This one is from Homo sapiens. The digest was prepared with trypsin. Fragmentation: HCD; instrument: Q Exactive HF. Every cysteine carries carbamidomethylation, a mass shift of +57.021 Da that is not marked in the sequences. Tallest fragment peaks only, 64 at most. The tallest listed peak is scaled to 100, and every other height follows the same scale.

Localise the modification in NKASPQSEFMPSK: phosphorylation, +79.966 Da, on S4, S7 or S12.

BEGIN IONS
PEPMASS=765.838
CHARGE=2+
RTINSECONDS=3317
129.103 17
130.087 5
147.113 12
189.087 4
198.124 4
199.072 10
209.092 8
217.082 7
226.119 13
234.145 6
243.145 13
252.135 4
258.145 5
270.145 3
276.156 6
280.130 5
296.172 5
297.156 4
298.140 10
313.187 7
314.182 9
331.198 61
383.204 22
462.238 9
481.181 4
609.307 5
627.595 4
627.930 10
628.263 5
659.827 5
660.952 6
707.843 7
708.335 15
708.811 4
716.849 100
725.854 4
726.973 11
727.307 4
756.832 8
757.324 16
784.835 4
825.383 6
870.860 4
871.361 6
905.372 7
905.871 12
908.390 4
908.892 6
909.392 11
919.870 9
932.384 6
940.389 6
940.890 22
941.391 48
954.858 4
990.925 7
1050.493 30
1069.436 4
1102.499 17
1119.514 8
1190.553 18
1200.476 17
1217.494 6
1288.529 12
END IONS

The site is S4, that is, NKAS(ph)PQSEFMPSK. On the basis of b4 at 481.181, y7 at 825.383 and y9 at 1050.493, the site that fits is S4, not S7. The modification must be on S4, not on S12, to fit y3 at 331.198, y4 at 462.238 and y9 at 1050.493.

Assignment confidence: almost certain, 99%
Annotation: 716.85 = p-98(2+); 331.20 = y3; 1050.49 = y9; 383.20 = b4-98; 1190.55 = y11-98; 129.10 = y1-18; 1102.50 = b10-98; 1200.48 = b10; 757.32 = p-17(2+); 226.12 = b2-17; 243.15 = b2; 1288.53 = y11; 147.11 = y1; 199.07 = int. SE-18; 314.18 = b3; 462.24 = y4; 1119.51 = y10-98; 756.83 = p-18(2+); 217.08 = int. SE; 313.19 = y3-18; 1217.49 = y10; 825.38 = y7; 234.15 = y2; 609.31 = y5; 130.09 = y1-17; 296.17 = b3-18; 659.83 = y12-98(2+); 1069.44 = b9; 297.16 = b3-17; 189.09 = int. SE-28; 708.81 = y12(2+); 481.18 = b4